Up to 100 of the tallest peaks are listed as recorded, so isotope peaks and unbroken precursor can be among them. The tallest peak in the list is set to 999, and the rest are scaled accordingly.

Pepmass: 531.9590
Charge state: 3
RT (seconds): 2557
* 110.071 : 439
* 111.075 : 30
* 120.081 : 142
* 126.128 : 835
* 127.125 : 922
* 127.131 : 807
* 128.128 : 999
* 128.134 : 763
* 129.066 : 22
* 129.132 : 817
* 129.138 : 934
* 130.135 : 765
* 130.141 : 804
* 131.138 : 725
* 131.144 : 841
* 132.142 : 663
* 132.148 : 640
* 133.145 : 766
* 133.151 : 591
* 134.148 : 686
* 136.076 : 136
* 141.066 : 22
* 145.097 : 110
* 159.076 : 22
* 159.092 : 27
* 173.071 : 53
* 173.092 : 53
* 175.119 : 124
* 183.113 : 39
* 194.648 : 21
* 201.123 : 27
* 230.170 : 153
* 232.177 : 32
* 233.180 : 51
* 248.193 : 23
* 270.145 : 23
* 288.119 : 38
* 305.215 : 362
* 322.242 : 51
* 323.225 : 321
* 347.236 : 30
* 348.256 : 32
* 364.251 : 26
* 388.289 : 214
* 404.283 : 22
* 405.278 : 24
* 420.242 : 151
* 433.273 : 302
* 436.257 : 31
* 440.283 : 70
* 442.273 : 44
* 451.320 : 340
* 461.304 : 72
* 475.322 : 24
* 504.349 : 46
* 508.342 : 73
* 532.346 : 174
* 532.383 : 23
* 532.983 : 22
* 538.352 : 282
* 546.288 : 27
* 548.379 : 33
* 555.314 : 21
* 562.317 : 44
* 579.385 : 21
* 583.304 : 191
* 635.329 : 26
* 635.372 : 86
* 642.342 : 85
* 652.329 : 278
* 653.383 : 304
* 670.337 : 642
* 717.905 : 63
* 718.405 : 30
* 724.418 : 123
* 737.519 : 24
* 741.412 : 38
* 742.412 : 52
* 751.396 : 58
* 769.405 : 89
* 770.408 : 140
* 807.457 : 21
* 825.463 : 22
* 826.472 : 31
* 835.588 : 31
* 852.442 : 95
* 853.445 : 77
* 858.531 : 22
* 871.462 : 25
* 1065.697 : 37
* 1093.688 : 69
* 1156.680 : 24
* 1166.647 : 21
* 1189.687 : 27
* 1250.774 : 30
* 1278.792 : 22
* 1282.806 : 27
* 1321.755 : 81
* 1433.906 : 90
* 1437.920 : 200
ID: (tmtpro)-DYSVTAN(deam)SK(tmtpro) (prob. 99%)
PTMs: a TMTpro tag on the N-terminus, deamidation on N7 and a TMTpro tag on K9
Calculated monoisotopic mass: 1592.8543 Da
Precursor error: +0.5 ppm
Cleavages seen: 8 of 8
Residues the ladder does not order: none
Fragment annotation:
- 126.128: reporter
- 127.125: reporter
- 127.131: reporter
- 128.128: reporter
- 128.134: reporter
- 129.132: reporter
- 129.138: reporter
- 130.135: reporter
- 130.141: reporter
- 131.138: reporter
- 131.144: reporter
- 132.142: reporter
- 132.148: reporter
- 133.145: reporter
- 133.151: reporter
- 134.148: reporter
- 136.076: imm(Y)
- 288.119: TAN(deam) internal
- 305.215: cleaved tag
- 420.242: b1
- 451.320: y1
- 538.352: y2
- 555.314: a2
- 583.304: b2
- 635.372: y3-H2O
- 642.342: a3
- 652.329: b3-H2O
- 653.383: y3
- 670.337: b3
- 724.418: y4
- 741.412: a4
- 751.396: b4-H2O
- 769.405: b4
- 807.457: y5-H2O
- 825.463: y5
- 852.442: b5-H2O
- 853.445: b5-H2O iso1

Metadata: The sample material stems from Rattus norvegicus. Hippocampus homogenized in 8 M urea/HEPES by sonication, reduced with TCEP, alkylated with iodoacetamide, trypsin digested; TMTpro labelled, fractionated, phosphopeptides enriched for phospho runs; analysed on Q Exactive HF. Recorded for this sample: material: hippocampus; time: young adult (8 weeks old at start); tmt mix: ethanol gavage and water gavage rats; fraction: 20. Enzyme used for proteolysis: trypsin. Acquisition instrument: Q Exactive HF.